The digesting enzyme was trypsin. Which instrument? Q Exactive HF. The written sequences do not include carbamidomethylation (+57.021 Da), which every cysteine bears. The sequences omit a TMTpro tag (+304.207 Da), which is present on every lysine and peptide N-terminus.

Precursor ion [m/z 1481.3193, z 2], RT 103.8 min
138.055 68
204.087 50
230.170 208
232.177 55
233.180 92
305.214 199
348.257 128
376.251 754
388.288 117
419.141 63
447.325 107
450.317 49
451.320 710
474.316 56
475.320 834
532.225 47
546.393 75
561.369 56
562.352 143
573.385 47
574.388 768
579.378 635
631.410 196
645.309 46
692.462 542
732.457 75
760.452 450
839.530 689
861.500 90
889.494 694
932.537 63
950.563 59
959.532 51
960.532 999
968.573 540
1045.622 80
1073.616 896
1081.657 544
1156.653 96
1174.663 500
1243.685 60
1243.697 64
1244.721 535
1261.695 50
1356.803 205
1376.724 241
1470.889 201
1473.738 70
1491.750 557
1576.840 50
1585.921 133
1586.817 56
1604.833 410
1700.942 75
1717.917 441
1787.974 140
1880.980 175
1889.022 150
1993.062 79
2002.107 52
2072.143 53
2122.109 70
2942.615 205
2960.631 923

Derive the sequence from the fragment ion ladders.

The precursor ion at m/z 1481.3193 carries charge 2+, so its neutral mass is 2960.624 Da.

y series, read from the C-terminus, starting from water plus a proton (19.018):
y1 451.320: +432.302 = K(+304.21)
y2 579.378: +128.058 = Q
y3 692.462: +113.084 = L/I
y4 839.530: +147.068 = F
y5 968.573: +129.043 = E
y6 1081.657: +113.084 = L/I
y7 1244.721: +163.064 = Y
y9 1470.889: +226.168 = maybe L/I + L/I
y10 1585.921: +115.032 = D
y11 1700.942: +115.021 = D
y12 1787.974: +87.032 = S
y13 1889.022: +101.048 = T
y14 2002.107: +113.085 = L/I
Delta (MH+ - last y): 959.52 = a gap (residues unknown)

b-ion series, N-terminus onward, starting at 1.007 (a proton):
b1 376.251: +375.244 = A with the terminal +304.21
b2 475.320: +99.069 = V
b3 574.388: +99.068 = V
b4 631.410: +57.022 = G
b5 760.452: +129.042 = E
b6 889.494: +129.042 = E
b7 960.532: +71.038 = A
b8 1073.616: +113.084 = L/I
b9 1174.663: +101.047 = T
b10 1261.695: +87.032 = S
b11 1376.724: +115.029 = D
b12 1491.750: +115.026 = D
b13 1604.833: +113.083 = L/I
b14 1717.917: +113.084 = L/I
b15 1880.980: +163.063 = Y

The peptide in the match is AVVGEEALTSDDLLYLEFLQK, at 2960.624 Da by calculation. The masses do not tell L from I, so that choice is not read from the ladders.

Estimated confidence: 0.99
Marked peaks:
mz,ion
451.320,y1 +K
579.378,y2 +Q
692.462,y3 +L
839.530,y4 +F
968.573,y5 +E
1081.657,y6 +L
1244.721,y7 +Y
1470.889,y9 +LL
1585.921,y10 +D
1700.942,y11 +D
1787.974,y12 +S
1889.022,y13 +T
2002.107,y14 +L
376.251,b1 +A
475.320,b2 +V
574.388,b3 +V
631.410,b4 +G
760.452,b5 +E
889.494,b6 +E
960.532,b7 +A
1073.616,b8 +L
1174.663,b9 +T
1261.695,b10 +S
1376.724,b11 +D
1491.750,b12 +D
1604.833,b13 +L
1717.917,b14 +L
1880.980,b15 +Y
561.369,y2-H2O
562.352,y2-NH3
950.563,y5-H2O
1156.653,b9-H2O
1243.685,b10-H2O
1473.738,b12-H2O
1586.817,b13-H2O
348.257,a1
447.325,a2
546.393,a3
732.457,a5
861.500,a6
932.537,a7
1045.622,a8
1576.840,a13
419.141,internal-TSDD
305.214,whole tag